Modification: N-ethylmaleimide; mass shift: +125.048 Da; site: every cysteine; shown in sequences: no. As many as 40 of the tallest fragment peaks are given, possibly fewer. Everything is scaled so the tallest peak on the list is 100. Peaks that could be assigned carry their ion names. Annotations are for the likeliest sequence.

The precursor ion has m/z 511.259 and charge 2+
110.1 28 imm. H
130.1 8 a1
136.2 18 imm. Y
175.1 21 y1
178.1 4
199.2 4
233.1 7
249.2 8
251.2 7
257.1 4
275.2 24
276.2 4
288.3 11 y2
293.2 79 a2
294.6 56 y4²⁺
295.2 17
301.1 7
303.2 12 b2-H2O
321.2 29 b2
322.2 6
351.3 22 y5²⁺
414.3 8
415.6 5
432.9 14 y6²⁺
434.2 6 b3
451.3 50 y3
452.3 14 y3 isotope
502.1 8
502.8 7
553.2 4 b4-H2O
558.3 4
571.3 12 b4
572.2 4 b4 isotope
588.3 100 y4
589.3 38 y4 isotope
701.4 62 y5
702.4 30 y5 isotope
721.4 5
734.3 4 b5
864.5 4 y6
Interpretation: (ac)-DYLHYIR
Posterior probability: 75%
Observed mass: 1020.503 Da

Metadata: Organisms in this study: Homo sapiens and Mus musculus. The sample: extract: in-gel tryptic digest. The protein sample was treated with trypsin for digestion. MS instrument: Orbitrap Fusion Lumos | fragmentation: HCD. Fragment tolerance: 0.5 m/z.